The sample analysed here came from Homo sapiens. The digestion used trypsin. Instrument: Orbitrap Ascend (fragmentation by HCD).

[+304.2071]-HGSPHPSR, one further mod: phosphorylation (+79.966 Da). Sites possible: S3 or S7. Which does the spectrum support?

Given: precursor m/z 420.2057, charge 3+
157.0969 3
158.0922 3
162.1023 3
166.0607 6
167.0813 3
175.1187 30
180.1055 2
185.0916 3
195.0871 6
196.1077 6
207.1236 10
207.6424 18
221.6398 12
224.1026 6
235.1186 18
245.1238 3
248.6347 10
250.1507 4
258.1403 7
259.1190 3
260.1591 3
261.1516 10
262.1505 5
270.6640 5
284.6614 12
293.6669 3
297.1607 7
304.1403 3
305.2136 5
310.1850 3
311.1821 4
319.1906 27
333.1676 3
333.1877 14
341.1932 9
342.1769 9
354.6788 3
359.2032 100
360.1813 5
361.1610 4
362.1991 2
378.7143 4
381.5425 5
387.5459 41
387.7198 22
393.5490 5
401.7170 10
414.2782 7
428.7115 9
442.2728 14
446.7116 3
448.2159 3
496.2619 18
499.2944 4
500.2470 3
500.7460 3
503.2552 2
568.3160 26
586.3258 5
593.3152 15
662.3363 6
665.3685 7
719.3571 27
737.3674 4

Site: S3. Peptide: [+304.2071]-HGS[+79.9663]PHPSR. Placement on S3 fits y3 at 359.2032, y4 at 496.2619 and y5 at 593.3152; placement on S7 does not.

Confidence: firm
Marked peaks: y1 (175.1187), y2 (262.1505), y3 (359.2032), y3(2+) (180.1055), y4 (496.2619), y4(2+) (248.6347), y5 (593.3152), y5(2+) (297.1607), b1 (442.2728), b1(2+) (221.6398), b2 (499.2944), b2(2+) (250.1507), y1-NH3 (158.0922), y2-NH3 (245.1238), y3-H2O (341.1932), y3-NH3 (342.1769), y6-H3PO4 (662.3363), y7-H3PO4 (719.3571), y7-H3PO4(2+) (360.1813), b3-H3PO4 (568.3160), b3-H3PO4(2+) (284.6614), b4-H3PO4 (665.3685), b4-H3PO4(2+) (333.1877), b5-H3PO4(2+) (401.7170), a1 (414.2782), prec-H3PO4(3+) (387.5459), int PS-CO (157.0969), int PS-H2O (167.0813), int PS (185.0916), int PH-CO (207.1236), int PH (235.1186), cleaved tag (305.2136)